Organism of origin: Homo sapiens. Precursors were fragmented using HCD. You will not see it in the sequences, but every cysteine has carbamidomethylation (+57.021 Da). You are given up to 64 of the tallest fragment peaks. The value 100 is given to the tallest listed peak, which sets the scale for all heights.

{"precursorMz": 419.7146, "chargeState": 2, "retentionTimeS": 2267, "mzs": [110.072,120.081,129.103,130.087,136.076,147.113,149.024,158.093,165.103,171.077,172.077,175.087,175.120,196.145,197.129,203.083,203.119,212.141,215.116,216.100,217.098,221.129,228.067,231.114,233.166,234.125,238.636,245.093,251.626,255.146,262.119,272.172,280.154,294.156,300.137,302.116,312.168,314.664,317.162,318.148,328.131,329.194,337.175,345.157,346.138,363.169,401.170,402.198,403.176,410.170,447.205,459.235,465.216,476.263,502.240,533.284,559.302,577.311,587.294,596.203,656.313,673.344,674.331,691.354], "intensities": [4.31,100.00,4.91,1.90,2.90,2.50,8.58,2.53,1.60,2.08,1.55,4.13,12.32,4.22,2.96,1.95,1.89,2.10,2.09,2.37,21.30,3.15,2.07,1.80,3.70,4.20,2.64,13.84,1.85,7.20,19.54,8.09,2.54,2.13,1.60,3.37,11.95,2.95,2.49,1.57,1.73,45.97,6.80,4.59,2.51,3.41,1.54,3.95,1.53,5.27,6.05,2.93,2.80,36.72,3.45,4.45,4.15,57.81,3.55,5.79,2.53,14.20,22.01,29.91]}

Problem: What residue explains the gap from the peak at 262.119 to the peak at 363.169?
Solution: Measured gap 101.050 versus residue mass 101.048: a match to threonine (T).

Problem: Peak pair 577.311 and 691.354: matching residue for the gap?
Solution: The distance between the peaks is 114.043, which fits the residue mass of asparagine (N), 114.043.

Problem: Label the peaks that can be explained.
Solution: 120.081 [Imm-F], 158.093 [y(1)-NH3], 175.120 [y(1)], 216.100 [int NT], 234.125 [a(2)], 238.636 [y(4) 2+], 245.093 [b(2)-NH3], 255.146 [y(2)-NH3], 262.119 [b(2)], 272.172 [y(2)], 280.154 [y(5)-H2O 2+], 312.168 [y(3)-NH3], 329.194 [y(3)], 337.175 [y(6)-H2O 2+], 345.157 [b(3)-H2O], 346.138 [b(3)-NH3], 363.169 [b(3)], 459.235 [y(4)-NH3], 476.263 [y(4)], 559.302 [y(5)-H2O], 577.311 [y(5)], 673.344 [y(6)-H2O], 674.331 [y(6)-NH3], 691.354 [y(6)]

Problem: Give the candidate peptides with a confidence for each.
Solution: {"FNTFGPR": 0.99}

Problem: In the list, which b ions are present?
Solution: b2 and b3.